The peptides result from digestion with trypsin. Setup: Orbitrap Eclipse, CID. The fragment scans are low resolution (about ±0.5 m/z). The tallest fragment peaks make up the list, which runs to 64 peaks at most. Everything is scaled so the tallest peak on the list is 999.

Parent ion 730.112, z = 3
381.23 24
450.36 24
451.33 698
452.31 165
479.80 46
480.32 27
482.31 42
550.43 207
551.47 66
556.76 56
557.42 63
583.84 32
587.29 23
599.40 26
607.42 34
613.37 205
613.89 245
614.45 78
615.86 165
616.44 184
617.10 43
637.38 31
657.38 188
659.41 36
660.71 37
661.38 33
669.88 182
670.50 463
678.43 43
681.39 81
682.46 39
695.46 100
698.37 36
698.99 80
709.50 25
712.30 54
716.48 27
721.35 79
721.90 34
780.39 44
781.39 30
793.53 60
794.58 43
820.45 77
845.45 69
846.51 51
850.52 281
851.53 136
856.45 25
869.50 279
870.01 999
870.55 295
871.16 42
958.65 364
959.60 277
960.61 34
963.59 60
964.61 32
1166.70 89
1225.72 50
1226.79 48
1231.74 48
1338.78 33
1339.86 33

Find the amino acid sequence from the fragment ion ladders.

A neutral mass of 2187.314 Da follows from the precursor at m/z 730.112 with charge 3+.

With water plus a proton (19.018) as the starting point, the y ladder from the C-terminus reads:
y1 451.33: +432.31 = K(+304.21)
y2 550.43: +99.10 = V
y3 678.43: +128.00 = Q
y4 793.53: +115.10 = D
y5 850.52: +56.99 = G
y6 963.59: +113.07 = L/I
Step from the final y ion to the whole peptide (MH+): 1224.73 = residues not identified by this step

b-ion series, N-terminus onward, starting at 1.007 (a proton):
b? 659.41: +658.40 = residues not identified by this step
b? 716.48: +57.07 = G
b? 845.45: +128.97 = E
b? 958.65: +113.20 = L/I
b? 1225.72: +267.07 = residues not identified by this step
b? 1338.78: +113.06 = L/I

These steps get as far as <658.40>GEL<267.07>LGDQVK(tmtpro), leaving the gaps open. L is written for L/I.

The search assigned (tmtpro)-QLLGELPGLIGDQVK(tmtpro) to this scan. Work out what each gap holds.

The gap of 658.40 is (tmtpro)-QLL, calculated 658.434.
The gap of 267.07 is PGL, calculated 267.158.
The whole peptide comes to 2187.312 Da, against 2187.314 measured.

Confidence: firm
Annotated peaks: y1 = 451.33, y2 = 550.43, y3 = 678.43, y4 = 793.53, y5 = 850.52, y6 = 963.59, y6^2+ = 482.31, y9^2+ = 615.86, b3 = 659.41, b4 = 716.48, b5 = 845.45, b6 = 958.65, b9 = 1225.72, b9^2+ = 613.37, b10 = 1338.78, b10^2+ = 669.88, b14^2+ = 869.50, y1 M+1 = 452.31, y2 M+1 = 551.47, y5 M+1 = 851.53, b6 M+1 = 959.60, y6 M+1 = 964.61, b9 M+1 = 1226.79, b10 M+1 = 1339.86